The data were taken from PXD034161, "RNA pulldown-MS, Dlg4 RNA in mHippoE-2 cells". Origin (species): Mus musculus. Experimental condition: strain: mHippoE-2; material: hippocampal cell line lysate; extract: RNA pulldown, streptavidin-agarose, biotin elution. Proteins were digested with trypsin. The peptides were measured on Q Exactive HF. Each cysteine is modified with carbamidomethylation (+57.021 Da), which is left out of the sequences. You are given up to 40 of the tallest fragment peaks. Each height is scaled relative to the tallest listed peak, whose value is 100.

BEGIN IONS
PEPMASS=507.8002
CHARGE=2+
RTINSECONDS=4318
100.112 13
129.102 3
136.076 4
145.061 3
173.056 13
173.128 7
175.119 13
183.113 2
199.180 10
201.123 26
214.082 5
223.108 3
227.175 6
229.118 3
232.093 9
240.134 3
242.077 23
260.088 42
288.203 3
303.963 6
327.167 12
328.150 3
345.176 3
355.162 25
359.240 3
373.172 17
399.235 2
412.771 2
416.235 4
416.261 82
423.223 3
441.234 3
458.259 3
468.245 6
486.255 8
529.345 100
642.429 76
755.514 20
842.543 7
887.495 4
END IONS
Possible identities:
- DGSLLIGALR (prob. 99%)
Theoretical neutral mass: 1013.5869 Da; Matched intensity: 88%; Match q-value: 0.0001; From protein: Rho GTPase-activating protein 42 (Arhgap42, B2RQE8); Measured neutral mass: 1013.586 Da; Residues the ladder does not order: D1-G2
Annotation: a2 at 145.06, b2 at 173.06, int(SL-CO) at 173.13, y1 at 175.12, int(SL-H2O) at 183.11, int(LL-CO) at 199.18, int(SL) at 201.12, int(LL) at 227.18, a3 at 232.09, b3-H2O at 242.08, b3 at 260.09, y2 at 288.20, a4 at 345.18, b4-H2O at 355.16, y3 at 359.24, b4 at 373.17, y4-NH3 at 399.24, y8-H2O²⁺ at 412.77, y4 at 416.26, a5 at 458.26, b5-H2O at 468.25, b5 at 486.26, y5 at 529.35, y6 at 642.43, y7 at 755.51, y8 at 842.54